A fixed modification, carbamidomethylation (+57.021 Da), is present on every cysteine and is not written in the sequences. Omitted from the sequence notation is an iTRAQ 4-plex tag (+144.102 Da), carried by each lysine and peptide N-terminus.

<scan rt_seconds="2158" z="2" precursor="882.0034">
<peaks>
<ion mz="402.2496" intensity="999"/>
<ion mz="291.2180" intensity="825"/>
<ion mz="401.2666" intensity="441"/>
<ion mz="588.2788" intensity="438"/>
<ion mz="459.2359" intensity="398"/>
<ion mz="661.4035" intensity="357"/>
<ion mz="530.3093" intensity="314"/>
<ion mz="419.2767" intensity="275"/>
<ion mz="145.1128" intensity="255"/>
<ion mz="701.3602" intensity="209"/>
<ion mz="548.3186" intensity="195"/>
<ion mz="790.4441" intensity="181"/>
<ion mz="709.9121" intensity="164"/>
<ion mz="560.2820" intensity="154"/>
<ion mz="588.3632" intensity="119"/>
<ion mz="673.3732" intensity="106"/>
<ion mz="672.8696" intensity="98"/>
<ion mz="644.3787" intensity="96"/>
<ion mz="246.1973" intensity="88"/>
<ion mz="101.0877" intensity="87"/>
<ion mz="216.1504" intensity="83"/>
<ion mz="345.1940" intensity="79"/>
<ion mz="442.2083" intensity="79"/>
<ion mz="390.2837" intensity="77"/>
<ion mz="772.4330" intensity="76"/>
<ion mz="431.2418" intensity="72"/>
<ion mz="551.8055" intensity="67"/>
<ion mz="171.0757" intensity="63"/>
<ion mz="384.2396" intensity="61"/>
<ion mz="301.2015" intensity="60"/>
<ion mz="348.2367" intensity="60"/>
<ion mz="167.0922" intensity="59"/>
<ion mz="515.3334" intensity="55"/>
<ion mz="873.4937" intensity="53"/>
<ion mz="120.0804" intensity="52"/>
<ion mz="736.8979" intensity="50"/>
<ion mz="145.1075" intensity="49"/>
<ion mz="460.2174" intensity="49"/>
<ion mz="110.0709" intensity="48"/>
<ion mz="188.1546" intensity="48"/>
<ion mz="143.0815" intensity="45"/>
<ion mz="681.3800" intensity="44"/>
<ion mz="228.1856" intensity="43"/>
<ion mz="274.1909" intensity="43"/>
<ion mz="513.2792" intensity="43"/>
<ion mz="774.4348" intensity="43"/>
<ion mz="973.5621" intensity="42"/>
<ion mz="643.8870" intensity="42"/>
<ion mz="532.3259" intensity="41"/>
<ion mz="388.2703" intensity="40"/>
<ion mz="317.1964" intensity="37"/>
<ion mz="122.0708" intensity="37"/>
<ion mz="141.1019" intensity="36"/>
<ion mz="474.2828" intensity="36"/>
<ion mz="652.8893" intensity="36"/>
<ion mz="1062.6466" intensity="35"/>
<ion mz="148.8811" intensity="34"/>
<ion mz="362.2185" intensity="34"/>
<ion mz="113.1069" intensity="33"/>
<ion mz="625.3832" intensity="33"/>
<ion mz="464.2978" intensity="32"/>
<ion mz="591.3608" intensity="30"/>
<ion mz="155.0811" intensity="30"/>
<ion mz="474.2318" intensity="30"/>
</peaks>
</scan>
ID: AENELKELEQK
Posterior probability: 0.99
Alternative assignments: none
Modifications: only the fixed ones
Precursor mass error: +4.8 ppm
Explained intensity: 79%
Neutral mass: 1761.992 Da
Residues the ladder does not order: none
Labelled peaks:
  291.2180 y1 +K
  419.2767 y2 +Q
  548.3186 y3 +E
  661.4035 y4 +L
  790.4441 y5 +E
  1062.6466 y6 +K
  588.3632 y7²⁺ +L
  652.8893 y8²⁺ +E
  709.9121 y9²⁺ +N
  774.4348 y10²⁺ +E
  216.1504 b1 +A
  345.1940 b2 +E
  459.2359 b3 +N
  588.2788 b4 +E
  701.3602 b5 +L
  973.5621 b6 +K
  551.8055 b7²⁺ +E
  672.8696 b9²⁺ +LE
  736.8979 b10²⁺ +Q
  274.1909 y1-NH3
  401.2666 y2-H2O
  402.2496 y2-NH3
  530.3093 y3-H2O
  644.3787 y4-NH3
  772.4330 y5-H2O
  643.8870 y8-H2O²⁺
  442.2083 b3-NH3
  188.1546 a1
  317.1964 a2
  431.2418 a3
  560.2820 a4
  873.4937 prec-NH3²⁺
  515.3334 int ELK
  673.3732 b9²⁺ 13C

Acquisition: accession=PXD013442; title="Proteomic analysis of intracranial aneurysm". Organism of origin: Homo sapiens. Sample conditions: material: brain vessel tissue; groups in itraq mix: control and three intracranial aneurysm subgroups (pooled). Peptides were produced with trypsin as the protease. Instrument and fragmentation method: LTQ Orbitrap, HCD.